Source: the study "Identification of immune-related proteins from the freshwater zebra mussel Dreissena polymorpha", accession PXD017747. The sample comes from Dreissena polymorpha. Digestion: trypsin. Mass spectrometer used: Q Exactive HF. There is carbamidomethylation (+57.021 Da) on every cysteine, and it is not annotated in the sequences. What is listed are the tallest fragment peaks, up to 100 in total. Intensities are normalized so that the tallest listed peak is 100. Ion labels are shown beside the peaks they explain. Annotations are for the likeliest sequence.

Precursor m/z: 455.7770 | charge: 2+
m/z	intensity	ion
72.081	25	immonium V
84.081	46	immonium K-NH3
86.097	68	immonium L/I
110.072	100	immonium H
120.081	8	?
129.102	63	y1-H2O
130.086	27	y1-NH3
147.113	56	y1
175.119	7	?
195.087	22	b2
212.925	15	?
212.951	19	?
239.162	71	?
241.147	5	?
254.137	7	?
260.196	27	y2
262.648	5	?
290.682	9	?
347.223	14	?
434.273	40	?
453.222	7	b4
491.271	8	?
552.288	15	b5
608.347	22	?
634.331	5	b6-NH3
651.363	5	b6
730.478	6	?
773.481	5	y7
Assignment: HGSK(carb)VVIK
Match probability: 85%
Monoisotopic mass: 909.5396 Da | Precursor mass error: -0.2 ppm | Intensity explained: 67% | Bonds covered: 6 of 7 | Protein: Sushi, von Willebrand factor type A, EGF and pentraxin domain-containing protein 1 (DPMN_153624, A0A9D4J685) | Protein positions: 531-538